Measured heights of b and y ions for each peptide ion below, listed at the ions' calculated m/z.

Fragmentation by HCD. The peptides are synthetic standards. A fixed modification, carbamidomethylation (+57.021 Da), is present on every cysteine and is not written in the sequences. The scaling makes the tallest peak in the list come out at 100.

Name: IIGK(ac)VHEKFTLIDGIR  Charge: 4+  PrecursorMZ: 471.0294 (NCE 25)
552.314 : 100 = y14³⁺
590.009 : 55 = y15³⁺
460.251 : 28 = y4
573.336 : 17 = y5
227.175 : 13 = b2
345.224 : 11 = y3
598.345 : 9 = b10²⁺
654.887 : 6 = b11²⁺
686.420 : 6 = y6
664.870 : 5 = y11²⁺
714.404 : 5 = y12²⁺
827.967 : 5 = y14²⁺
787.467 : 4 = y7
287.171 : 3 = y5²⁺
533.307 : 3 = y13³⁺
175.119 : 1 = y1
934.536 : 1 = y8

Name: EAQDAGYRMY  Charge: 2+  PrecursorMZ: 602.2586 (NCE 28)
689.308 : 100 = y5
875.372 : 71 = y7
760.345 : 53 = y6
469.223 : 22 = y3
632.286 : 19 = y4
1003.430 : 18 = y8
182.081 : 9 = y1
313.122 : 7 = y2
502.219 : 7 = y8²⁺
201.087 : 6 = b2
329.146 : 5 = b3
891.396 : 5 = b8
444.173 : 4 = b4
515.210 : 3 = b5
380.676 : 2 = y6²⁺
1022.436 : 2 = b9
1074.467 : 2 = y9
446.201 : 1 = b8²⁺
537.737 : 1 = y9²⁺

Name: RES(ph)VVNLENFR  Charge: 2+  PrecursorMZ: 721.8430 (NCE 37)
175.119 : 100 = y1
990.537 : 57 = y8
436.230 : 56 = y3
891.468 : 54 = y7
286.151 : 47 = b2
792.400 : 37 = y6
565.273 : 18 = y4
322.187 : 14 = y2
765.329 : 13 = b6
878.413 : 7 = b7
651.286 : 5 = b5

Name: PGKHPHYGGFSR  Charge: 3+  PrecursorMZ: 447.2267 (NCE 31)
686.326 : 100 = y6
523.262 : 81 = y5
920.437 : 78 = y8
460.722 : 54 = y8²⁺
621.810 : 47 = y11²⁺
412.196 : 45 = y7²⁺
175.119 : 26 = y1
823.385 : 25 = y7
283.176 : 20 = b3
327.677 : 19 = b6²⁺
529.252 : 17 = y9²⁺
466.241 : 14 = y4
155.081 : 13 = b2
409.209 : 12 = b7²⁺
593.299 : 9 = y10²⁺
420.235 : 8 = b4
583.281 : 7 = b11²⁺
343.666 : 3 = y6²⁺
1057.496 : 3 = y9

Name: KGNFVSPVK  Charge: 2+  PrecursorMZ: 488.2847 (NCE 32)
147.113 : 100 = y1
847.467 : 89 = y8
633.336 : 77 = b6
343.234 : 70 = y3
430.266 : 51 = y4
829.457 : 43 = b8
790.446 : 23 = y7
546.303 : 20 = b5
676.403 : 17 = y6
246.181 : 14 = y2
317.171 : 11 = b6²⁺
186.124 : 9 = b2
447.235 : 9 = b4
730.388 : 9 = b7
300.167 : 5 = b3
365.698 : 4 = b7²⁺
273.655 : 3 = b5²⁺

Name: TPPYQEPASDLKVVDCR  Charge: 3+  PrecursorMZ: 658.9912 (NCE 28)
888.933 : 100 = y15²⁺
335.150 : 45 = y2
199.108 : 26 = b2
648.313 : 20 = y5
630.324 : 15 = y11²⁺
445.250 : 13 = y7²⁺
1259.641 : 12 = y11
840.406 : 10 = y14²⁺
549.245 : 9 = y4
758.875 : 8 = y13²⁺
820.912 : 8 = b15²⁺
776.408 : 6 = y6
694.846 : 5 = y12²⁺
388.708 : 4 = y6²⁺
450.177 : 4 = y3
587.282 : 4 = b5
716.325 : 4 = b6
1086.474 : 3 = b10
296.160 : 2 = b3
713.864 : 2 = b13²⁺
937.459 : 2 = y16²⁺
1091.551 : 2 = y9
1199.558 : 2 = b11
1388.684 : 2 = y12

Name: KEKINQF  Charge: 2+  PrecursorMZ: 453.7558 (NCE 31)
166.086 : 100 = y1
307.187 : 50 = b5²⁺
778.409 : 50 = y6
741.425 : 36 = b6
649.367 : 28 = y5
258.145 : 25 = b2
499.324 : 23 = b4

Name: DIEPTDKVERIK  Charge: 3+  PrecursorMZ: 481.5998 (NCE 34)
543.319 : 100 = y9²⁺
229.118 : 22 = b2
607.841 : 21 = y10²⁺
644.409 : 16 = y5
147.113 : 13 = y1
545.341 : 13 = y4
772.504 : 11 = y6
494.793 : 8 = y8²⁺
887.531 : 8 = y7
1085.631 : 7 = y9
386.756 : 6 = y6²⁺
988.579 : 6 = y8
416.298 : 5 = y3
444.269 : 5 = y7²⁺
358.161 : 3 = b3
592.301 : 3 = b10²⁺
260.197 : 2 = y2
322.708 : 1 = y5²⁺

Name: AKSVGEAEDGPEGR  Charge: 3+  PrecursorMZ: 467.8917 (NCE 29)
630.284 : 100 = y6
229.622 : 63 = y4²⁺
515.257 : 58 = y5
458.236 : 53 = y4
232.140 : 34 = y2
572.304 : 31 = b6
643.341 : 28 = b7
361.183 : 17 = y3
759.327 : 16 = y7
315.646 : 15 = y6²⁺
175.119 : 12 = y1
200.139 : 11 = b2
772.384 : 11 = b8
386.240 : 8 = b4
286.656 : 4 = b6²⁺
444.209 : 4 = b9²⁺
258.132 : 3 = y5²⁺
830.364 : 3 = y8

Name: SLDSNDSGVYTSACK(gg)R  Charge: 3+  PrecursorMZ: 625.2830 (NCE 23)
837.363 : 100 = y14²⁺
201.123 : 23 = b2
779.849 : 21 = y13²⁺
999.468 : 12 = y7
735.357 : 11 = y5
736.333 : 11 = y12²⁺
836.404 : 11 = y6
316.150 : 8 = b3
679.312 : 7 = y11²⁺
500.237 : 6 = y7²⁺
648.325 : 6 = y4
577.287 : 5 = y3
621.798 : 5 = y10²⁺
418.706 : 4 = y6²⁺
578.282 : 3 = y9²⁺
875.374 : 3 = b9
175.119 : 2 = y1
368.182 : 2 = y5²⁺
403.182 : 2 = b4
1155.557 : 2 = y9
417.257 : 1 = y2
776.306 : 1 = b8
1242.590 : 1 = y10

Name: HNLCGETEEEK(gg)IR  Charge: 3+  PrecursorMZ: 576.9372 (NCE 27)
788.426 : 100 = y5
711.288 : 79 = b6
659.383 : 72 = y4
917.469 : 44 = y6
530.341 : 43 = y3
525.224 : 35 = b4
582.245 : 32 = b5
941.378 : 30 = b8
812.336 : 29 = b7
288.203 : 27 = y2
509.762 : 23 = y7²⁺
1018.516 : 22 = y7
175.119 : 21 = y1
406.671 : 17 = b7²⁺
252.109 : 16 = b2
365.193 : 13 = b3
1070.421 : 9 = b9
459.238 : 7 = y6²⁺
356.148 : 6 = b6²⁺
394.717 : 6 = y5²⁺
721.304 : 6 = b11²⁺
739.351 : 6 = y11²⁺
796.373 : 5 = y12²⁺
1199.463 : 5 = b10
291.626 : 4 = b5²⁺
1204.580 : 4 = y9
263.116 : 3 = b4²⁺
265.674 : 3 = y3²⁺
330.195 : 3 = y4²⁺
471.193 : 3 = b8²⁺
682.809 : 3 = y10²⁺
574.283 : 2 = y8²⁺